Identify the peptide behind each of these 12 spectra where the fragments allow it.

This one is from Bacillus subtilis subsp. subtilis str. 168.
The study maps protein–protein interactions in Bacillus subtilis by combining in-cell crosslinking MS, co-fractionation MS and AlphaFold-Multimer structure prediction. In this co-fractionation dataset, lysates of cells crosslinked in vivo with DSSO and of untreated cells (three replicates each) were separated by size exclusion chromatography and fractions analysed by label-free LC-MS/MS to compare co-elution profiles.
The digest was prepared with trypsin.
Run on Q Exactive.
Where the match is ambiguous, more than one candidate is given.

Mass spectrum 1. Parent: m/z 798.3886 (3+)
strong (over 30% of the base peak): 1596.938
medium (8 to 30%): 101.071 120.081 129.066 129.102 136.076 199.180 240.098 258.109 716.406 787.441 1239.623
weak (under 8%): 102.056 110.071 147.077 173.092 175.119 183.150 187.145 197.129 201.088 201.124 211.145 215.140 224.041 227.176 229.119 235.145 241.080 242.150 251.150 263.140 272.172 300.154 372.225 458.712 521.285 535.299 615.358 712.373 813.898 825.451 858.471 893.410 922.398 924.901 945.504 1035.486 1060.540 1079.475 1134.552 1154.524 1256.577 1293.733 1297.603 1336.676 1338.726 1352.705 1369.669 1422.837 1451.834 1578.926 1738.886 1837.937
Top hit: IHANVPVVYYGTGEE[+14.0157]NDFQAR, speculative; IHANVPVVYYGTGEEND[+14.0157]FQAR, speculative
The doubt is over which residue is modified.
Peaks accounted for under the best match:
175.119  y1
521.285  y4
893.410  y7
1079.475  y9
251.150  b2
535.299  b5
813.898  b15-17^2
101.071  imm. Q
102.056  imm. E
110.071  imm. H
120.081  imm. F
136.076  imm. Y

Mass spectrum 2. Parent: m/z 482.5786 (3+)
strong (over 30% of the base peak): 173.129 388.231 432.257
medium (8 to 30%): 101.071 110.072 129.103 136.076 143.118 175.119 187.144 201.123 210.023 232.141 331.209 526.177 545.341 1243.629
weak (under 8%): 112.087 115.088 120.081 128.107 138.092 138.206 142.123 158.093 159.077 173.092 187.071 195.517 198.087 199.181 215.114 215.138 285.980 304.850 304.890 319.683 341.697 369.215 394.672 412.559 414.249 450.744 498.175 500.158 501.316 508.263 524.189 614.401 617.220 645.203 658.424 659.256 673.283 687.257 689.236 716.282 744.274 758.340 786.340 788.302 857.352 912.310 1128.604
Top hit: TVDADYVLITVGR with an aluminium ion in place of three protons (+23.958 Da) (unlocalised), good
Peaks accounted for:
175.119  y1
232.141  y2
331.209  y3
432.257  y4
545.341  y5
658.424  y6
201.123  b2
526.177  b5
689.236  b6
788.302  b7
158.093  y1-17
215.114  y2-17
414.249  y4-18
173.129  a2
498.175  a5
159.077  int(AD-28)
187.071  int(AD)
187.144  int(IT-28)
215.138  int(IT)
112.087  imm. R-17
136.076  imm. Y

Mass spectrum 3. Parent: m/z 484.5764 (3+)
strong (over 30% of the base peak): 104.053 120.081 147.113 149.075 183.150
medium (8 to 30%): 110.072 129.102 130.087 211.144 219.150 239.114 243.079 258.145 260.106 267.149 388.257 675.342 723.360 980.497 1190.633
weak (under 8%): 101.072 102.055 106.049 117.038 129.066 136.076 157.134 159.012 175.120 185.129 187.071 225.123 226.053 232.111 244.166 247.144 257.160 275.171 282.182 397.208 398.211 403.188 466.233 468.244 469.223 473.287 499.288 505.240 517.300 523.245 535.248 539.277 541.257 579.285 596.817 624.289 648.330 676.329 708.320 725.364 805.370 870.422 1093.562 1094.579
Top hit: MQPLADAAIELQK plus an aluminium ion in place of three protons (+23.958 Da), site not determined, good
Peaks accounted for:
147.113  y1
275.171  y2
388.257  y3
541.257  y4
596.817  y11^2
398.211  y11^3
260.106  b2
129.102  y1-18
130.087  y1-17
257.160  y2-18
258.145  y2-17
523.245  y4-18
539.277  y10-18^2
243.079  b2-17
232.111  a2
282.182  int(PLA)
397.208  int(PLAD)
468.244  int(PLADA)
101.072  imm. Q
104.053  imm. M

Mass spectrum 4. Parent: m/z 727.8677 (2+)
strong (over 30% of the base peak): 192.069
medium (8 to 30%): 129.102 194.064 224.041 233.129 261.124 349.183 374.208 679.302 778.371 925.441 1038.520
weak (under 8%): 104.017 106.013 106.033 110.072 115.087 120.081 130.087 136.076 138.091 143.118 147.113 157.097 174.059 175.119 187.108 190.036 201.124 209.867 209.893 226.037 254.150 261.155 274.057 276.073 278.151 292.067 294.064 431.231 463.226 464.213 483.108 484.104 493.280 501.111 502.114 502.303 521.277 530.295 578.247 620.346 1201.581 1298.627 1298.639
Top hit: GVPYLFVTN[+0.9840]NSSR, tentative; GVPYLFVTNN[+0.9840]SSR, tentative
The doubt is over which residue is modified.
Peaks accounted for under the best match:
175.119  y1
349.183  y3
463.226  y4
578.247  y5
679.302  y6
778.371  y7
925.441  y8
1038.520  y9
1201.581  y10
1298.639  y11
157.097  b2
254.150  b3
530.295  b5
129.102  a2
502.303  a5
374.208  int(PYL)
521.277  int(PYLF)
620.346  int(PYLFV)
120.081  imm. F
136.076  imm. Y

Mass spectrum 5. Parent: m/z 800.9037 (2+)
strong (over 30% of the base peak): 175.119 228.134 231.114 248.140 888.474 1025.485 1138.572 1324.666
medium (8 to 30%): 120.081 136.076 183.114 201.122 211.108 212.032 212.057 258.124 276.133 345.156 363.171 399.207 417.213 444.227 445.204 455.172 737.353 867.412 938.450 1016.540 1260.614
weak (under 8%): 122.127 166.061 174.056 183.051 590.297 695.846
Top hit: QFSVLSANYQC[+71.0371]IR isolated at M+1, good
Peaks accounted for:
175.119  y1
590.297  y4
867.412  y6
938.450  y7
1025.485  y8
1324.666  y11
276.133  b2
363.171  b3
1138.572  b10
258.124  b2-18
345.156  b3-18
444.227  b4-18
445.204  b4-17
248.140  a2
183.114  int(LS-18)
201.122  int(LS)
120.081  imm. F
136.076  imm. Y

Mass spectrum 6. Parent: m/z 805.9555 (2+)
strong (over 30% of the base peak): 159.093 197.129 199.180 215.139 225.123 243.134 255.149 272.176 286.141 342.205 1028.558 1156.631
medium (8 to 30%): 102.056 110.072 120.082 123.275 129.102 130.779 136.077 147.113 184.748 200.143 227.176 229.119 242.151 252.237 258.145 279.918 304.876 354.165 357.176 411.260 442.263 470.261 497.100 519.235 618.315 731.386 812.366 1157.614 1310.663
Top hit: LLDLGAPSIIVQN[+0.9840]EK, tentative; LLDLGAPSIIVQ[+0.9840]NEK, speculative
The doubt is over which residue is modified.
Peaks accounted for under the best match:
147.113  y1
519.235  y4
618.315  y5
731.386  y6
1028.558  y9
1156.631  y11
227.176  b2
342.205  b3
129.102  y1-18
258.145  y2-18
199.180  a2
242.151  int(LGA)
286.141  int(DLG)
357.176  int(DLGA)
411.260  int(PSII)
102.056  imm. E

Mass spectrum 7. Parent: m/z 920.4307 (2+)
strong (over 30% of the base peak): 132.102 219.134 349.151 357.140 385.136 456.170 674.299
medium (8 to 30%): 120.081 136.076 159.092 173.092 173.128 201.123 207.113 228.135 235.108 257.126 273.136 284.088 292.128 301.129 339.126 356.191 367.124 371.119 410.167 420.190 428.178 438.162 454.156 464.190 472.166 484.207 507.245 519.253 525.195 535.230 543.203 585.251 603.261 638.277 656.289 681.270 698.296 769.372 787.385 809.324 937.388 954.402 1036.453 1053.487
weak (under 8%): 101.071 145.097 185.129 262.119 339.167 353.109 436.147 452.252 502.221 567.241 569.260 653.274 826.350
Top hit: SFNWYQQVIATN[-17.0265]GESL, speculative; SFNWYQQVIATN[-17.0265]GESI, speculative
Mass alone cannot separate the I and L versions.
Peaks accounted for under the best match:
132.102  y1
219.134  y2
603.261  y6
674.299  y7
787.385  y8
235.108  b2
349.151  b3
535.230  b4
698.296  b5
826.350  b6
954.402  b7
1053.487  b8
201.123  y2-18
484.207  y5-18
585.251  y6-18
656.289  y7-18
769.372  y8-18
681.270  b5-17
809.324  b6-17
937.388  b7-17
1036.453  b8-17
207.113  a2
145.097  int(AT-28)
173.092  int(AT)
185.129  int(IA)
228.135  int(QV)
257.126  int(QQ)
262.119  int(FN)
273.136  int(NW-28)
284.088  int(N[-17.0265]GE)
292.128  int(YQ)
301.129  int(NW)
356.191  int(QQV)
371.119  int(N[-17.0265]GES)
385.136  int(TN[-17.0265]GE)
420.190  int(YQQ)
464.190  int(NWY)
519.253  int(YQQV)
101.071  imm. Q
120.081  imm. F
136.076  imm. Y
159.092  imm. W

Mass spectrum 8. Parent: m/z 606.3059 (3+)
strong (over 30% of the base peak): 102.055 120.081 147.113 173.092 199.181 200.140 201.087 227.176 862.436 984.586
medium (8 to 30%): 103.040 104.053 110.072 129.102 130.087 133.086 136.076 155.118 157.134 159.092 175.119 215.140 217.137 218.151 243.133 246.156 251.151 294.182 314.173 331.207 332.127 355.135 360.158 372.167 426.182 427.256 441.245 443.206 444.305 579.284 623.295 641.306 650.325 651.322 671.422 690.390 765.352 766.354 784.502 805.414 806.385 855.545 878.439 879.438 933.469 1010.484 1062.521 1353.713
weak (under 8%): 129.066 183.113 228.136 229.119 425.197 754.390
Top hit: QGWAPTIEAGDMDLLAK isolated at M+1, firm
Peaks accounted for:
147.113  y1
218.151  y2
690.390  y6
805.414  y7
862.436  y8
933.469  y9
1062.521  y10
372.167  b3
443.206  b4
641.306  b6
754.390  b7
129.102  y1-18
130.087  y1-17
200.140  y2-18
425.197  b4-18
426.182  b4-17
623.295  b6-18
314.173  int(IEA)
360.158  int(MDL)
102.055  imm. E
104.053  imm. M
159.092  imm. W

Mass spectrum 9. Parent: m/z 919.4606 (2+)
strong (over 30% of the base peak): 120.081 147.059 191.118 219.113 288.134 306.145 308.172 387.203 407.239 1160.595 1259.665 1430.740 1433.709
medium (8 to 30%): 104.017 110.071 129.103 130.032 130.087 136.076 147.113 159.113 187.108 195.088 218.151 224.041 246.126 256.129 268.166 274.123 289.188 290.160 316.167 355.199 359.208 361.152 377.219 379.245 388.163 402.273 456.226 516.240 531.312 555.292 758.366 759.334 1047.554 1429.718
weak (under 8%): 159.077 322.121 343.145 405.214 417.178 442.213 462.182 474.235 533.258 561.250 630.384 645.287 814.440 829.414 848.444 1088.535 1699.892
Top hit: FASVC[+71.0371]VNPTW[+31.9898]VELAAK, tentative
Peaks accounted for:
147.113  y1
218.151  y2
289.188  y3
402.273  y4
531.312  y5
630.384  y6
848.444  y7
1160.595  y10
1259.665  y11
1433.709  y12
219.113  b2
306.145  b3
405.214  b4
129.103  y1-18
130.087  y1-17
288.134  b3-18
387.203  b4-18
561.250  b5-18
191.118  a2
377.219  a4
159.077  int(AS)
159.113  int(SV-28)
187.108  int(SV)
246.126  int(VC[+71.0371]-28)
274.123  int(VC[+71.0371])
343.145  int(SVC[+71.0371]-18)
361.152  int(SVC[+71.0371])
388.163  int(C[+71.0371]VN)
417.178  int(PTW[+31.9898])
645.287  int(PTW[+31.9898]VE)
120.081  imm. F

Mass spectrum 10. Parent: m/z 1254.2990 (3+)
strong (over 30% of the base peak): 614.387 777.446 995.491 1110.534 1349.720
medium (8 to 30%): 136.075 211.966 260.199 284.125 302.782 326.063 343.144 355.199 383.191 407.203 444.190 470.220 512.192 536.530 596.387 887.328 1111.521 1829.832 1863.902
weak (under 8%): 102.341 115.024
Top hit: HMQN[+0.9840]GVTLIDPMNTYISPDAVIGSDTVIYPGTVIK, tentative
Peaks accounted for:
260.199  y2
614.387  y6
777.446  y7
1349.720  y13
512.192  b4
995.491  b9
1110.534  b10
1829.832  b16
596.387  y6-18
284.125  int(PDA)
343.144  int(PMN)
355.199  int(PGTV)
383.191  int(PDAV)
444.190  int(PMNT)
136.075  imm. Y

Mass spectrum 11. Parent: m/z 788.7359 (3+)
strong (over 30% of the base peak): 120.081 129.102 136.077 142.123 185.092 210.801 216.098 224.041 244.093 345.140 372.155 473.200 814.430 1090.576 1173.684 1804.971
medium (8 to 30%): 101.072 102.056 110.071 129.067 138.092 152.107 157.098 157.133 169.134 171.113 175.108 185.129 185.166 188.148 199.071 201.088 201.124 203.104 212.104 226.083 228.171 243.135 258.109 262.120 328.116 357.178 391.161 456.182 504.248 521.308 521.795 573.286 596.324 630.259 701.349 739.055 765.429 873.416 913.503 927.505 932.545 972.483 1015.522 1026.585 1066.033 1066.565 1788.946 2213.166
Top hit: TLNAC[+71.0371]GIEVAETPSVM[+15.9949]GETLIK isolated at M+1, tentative
Peaks accounted for:
1090.576  y10
596.324  y11^2
873.416  b8
972.483  b9
129.102  y1-18
1026.585  y10-64
1066.033  y20-18^2
102.056  imm. E

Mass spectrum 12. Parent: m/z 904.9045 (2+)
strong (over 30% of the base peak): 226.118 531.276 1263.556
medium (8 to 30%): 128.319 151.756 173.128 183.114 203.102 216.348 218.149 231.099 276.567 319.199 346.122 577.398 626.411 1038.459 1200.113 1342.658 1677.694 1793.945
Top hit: no peptide assigned